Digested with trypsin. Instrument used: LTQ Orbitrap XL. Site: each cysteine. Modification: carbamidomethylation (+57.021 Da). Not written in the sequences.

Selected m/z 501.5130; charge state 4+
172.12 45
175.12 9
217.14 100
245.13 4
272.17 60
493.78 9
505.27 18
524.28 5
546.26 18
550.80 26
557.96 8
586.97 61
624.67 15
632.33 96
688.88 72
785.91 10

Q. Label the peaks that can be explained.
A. 175.12 is y1+; 217.14 is a2+; 245.13 is b2+; 272.17 is y2+; 493.78 is y9++; 505.27 is y13+++; 524.28 is y14+++; 550.80 is y10++; 557.96 is y15+++; 586.97 is y16+++; 624.67 is y17+++; 632.33 is y11++; 688.88 is y12++; 785.91 is y14++

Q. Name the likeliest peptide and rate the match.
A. MLSTGHLYNGPAAVRYPR (almost certain, 99%)

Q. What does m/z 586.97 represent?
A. The ion y16+++ gives the peak at m/z 586.97; it corresponds to the last 16 residues (STGHLYNGPAAVRYPR), charge 3+.